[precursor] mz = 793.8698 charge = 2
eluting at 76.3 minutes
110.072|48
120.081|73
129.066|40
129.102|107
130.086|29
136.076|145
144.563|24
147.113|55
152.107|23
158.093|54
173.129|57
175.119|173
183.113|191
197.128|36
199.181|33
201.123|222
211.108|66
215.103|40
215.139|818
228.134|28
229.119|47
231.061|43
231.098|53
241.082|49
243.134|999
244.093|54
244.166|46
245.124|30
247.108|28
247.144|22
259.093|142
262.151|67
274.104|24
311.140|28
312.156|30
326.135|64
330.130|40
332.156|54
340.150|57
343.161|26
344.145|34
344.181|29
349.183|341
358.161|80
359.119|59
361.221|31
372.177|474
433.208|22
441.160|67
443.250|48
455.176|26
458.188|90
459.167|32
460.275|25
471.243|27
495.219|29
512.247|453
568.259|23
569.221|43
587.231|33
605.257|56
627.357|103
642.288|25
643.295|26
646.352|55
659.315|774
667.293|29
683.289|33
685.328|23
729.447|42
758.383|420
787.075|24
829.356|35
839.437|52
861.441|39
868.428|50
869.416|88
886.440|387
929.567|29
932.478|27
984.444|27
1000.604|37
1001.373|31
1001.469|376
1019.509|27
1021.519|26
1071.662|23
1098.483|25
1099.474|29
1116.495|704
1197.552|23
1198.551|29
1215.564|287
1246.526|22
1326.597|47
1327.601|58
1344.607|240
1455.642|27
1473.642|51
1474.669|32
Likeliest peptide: LEEVDDQVFYSSR (confident, 99%)
Chemical formula: C69H103N17O26
Calculated monoisotopic mass: 1585.7260 Da
Bonds covered: 12 of 12
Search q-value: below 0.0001
Protein: ornithine carbamoyltransferase (A0A8P4GFH9)
Observed mass: 1585.725 Da
Order not shown by the fragments: none
Assigned peaks:
ion	m/z
y1	175.119
y2	262.151
y3	349.183
y4	512.247
y5	659.315
y6	758.383
y7	886.440
y8	1001.469
y9	1116.495
y10	1215.564
y11	1344.607
y12	1473.642
b2	243.134
b3	372.177
b4	471.243
b7	829.356
y1-NH3	158.093
y2-NH3	245.124
y3-NH3	332.156
y4-NH3	495.219
y5-NH3	642.288
y7-H2O	868.428
y7-NH3	869.416
y8-NH3	984.444
y9-H2O	1098.483
y9-NH3	1099.474
y10-H2O	1197.552
y11-H2O	1326.597
y12-H2O	1455.642
b5-H2O	568.259
b6-H2O	683.289
a2	215.139
a3	344.181
a4	443.250
int. EV-CO	201.123
int. EV-H2O	211.108
int. VD	215.103
int. QV	228.134
int. EV	229.119
int. DD	231.061
int. EE-CO	231.098
int. EE-H2O	241.082
int. DQ	244.093
int. VF	247.144
int. EE	259.093
int. FY	311.140
int. EVD-H2O	326.135
int. VDD	330.130
int. EEV-H2O	340.150
int. DQV	343.161
int. EVD	344.145
int. EEV	358.161
int. DDQ	359.119
int. VDDQ	458.188
immonium F	120.081
immonium Y	136.076
y10-H2O isotope	1198.551
y11-H2O isotope	1327.601

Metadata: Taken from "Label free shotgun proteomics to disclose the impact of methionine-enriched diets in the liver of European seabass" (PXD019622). The origin of the sample is Dicentrarchus labrax. Sample conditions: material: liver; time: 85 days of feeding. Digested with trypsin. Mass spectrometer: Q Exactive.